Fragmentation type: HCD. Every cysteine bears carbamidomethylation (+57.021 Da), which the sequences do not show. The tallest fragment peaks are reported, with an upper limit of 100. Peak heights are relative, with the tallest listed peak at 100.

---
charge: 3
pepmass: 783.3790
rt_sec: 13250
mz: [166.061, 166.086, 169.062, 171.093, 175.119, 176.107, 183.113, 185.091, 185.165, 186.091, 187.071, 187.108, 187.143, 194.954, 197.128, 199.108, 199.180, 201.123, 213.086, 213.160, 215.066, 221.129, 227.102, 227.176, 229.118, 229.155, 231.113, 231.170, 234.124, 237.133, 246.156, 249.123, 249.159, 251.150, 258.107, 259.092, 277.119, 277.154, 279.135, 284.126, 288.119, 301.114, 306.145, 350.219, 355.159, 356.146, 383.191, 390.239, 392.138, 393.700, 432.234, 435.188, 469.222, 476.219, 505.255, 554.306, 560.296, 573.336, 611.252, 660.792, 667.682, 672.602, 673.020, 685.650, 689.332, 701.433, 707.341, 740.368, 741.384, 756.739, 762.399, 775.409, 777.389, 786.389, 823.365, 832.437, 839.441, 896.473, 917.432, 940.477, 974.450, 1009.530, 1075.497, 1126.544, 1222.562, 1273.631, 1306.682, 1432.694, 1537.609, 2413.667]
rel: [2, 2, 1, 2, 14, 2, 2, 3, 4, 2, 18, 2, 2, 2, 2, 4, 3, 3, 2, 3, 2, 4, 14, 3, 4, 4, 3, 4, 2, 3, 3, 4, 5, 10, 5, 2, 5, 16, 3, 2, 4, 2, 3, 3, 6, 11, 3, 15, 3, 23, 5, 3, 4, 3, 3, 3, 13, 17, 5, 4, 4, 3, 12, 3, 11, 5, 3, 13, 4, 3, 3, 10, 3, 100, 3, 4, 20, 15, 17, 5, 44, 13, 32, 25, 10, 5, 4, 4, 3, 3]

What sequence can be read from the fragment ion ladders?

Taking the precursor at m/z 783.3790 with its charge of 3+, we get a neutral mass of 2347.115 Da.

Take water plus a proton (19.018) as the start and read the y series from the C-terminus:
y1 175.119: +156.101 = R
y2 246.156: +71.037 = A
y3 432.234: +186.078 = W
y4 560.296: +128.062 = Q
y5 689.332: +129.036 = E
y6 786.389: +97.057 = P
y7 917.432: +131.043 = M
y8 974.450: +57.018 = G
y9 1075.497: +101.047 = T
y10 1222.562: +147.065 = F
Delta (MH+ - last y): 1125.56 = a gap (residues unknown)

Take a proton (1.007) as the start and read the b series from the N-terminus:
b2 251.150: +250.143 = a gap that fits H + L/I (order open)
b3 350.219: +99.069 = V
b5 554.306: +204.087 = a gap that fits F + G (order open)
b 740.368: +186.062 = a gap that fits W, or A + D, or E + G (order open)
b 839.441: +99.073 = V
b 940.477: +101.036 = T
b 1126.544: +186.067 = a gap that fits W, or A + D, or E + G (order open)
b 1273.631: +147.087 = F

What the steps support is {250.143}V{204.087}{186.062}VT{186.067}FTGMPEQWAR; they leave the rest open.

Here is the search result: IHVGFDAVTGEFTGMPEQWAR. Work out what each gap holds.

The gap of 250.143 is IH, calculated 250.143.
The gap of 204.087 is GF, calculated 204.090.
The gap of 186.062 is DA, calculated 186.064.
The gap of 186.067 is GE, calculated 186.064.
Calculated mass 2347.106 Da; observed 2347.115 Da.

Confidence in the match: 99%
Ion assignments: 175.119 = y1+; 246.156 = y2+; 432.234 = y3+; 560.296 = y4+; 689.332 = y5+; 786.389 = y6+; 393.700 = y6++; 917.432 = y7+; 974.450 = y8+; 1075.497 = y9+; 1222.562 = y10+; 251.150 = b2+; 350.219 = b3+; 554.306 = b5+; 740.368 = b7+; 839.441 = b8+; 940.477 = b9+; 1126.544 = b11+; 1273.631 = b12+; 707.341 = b14-H2O++; 183.113 = internal VT-H2O; 187.071 = internal DA; 199.108 = internal PE-CO; 201.123 = internal VT; 221.129 = internal FT-CO; 227.102 = internal PE; 231.113 = internal FT-H2O; 237.133 = internal HV; 249.123 = internal FT; 258.107 = internal EQ; 277.119 = internal EF; 288.119 = internal TGE; 306.145 = internal FTG; 355.159 = internal PEQ; 435.188 = internal TGEF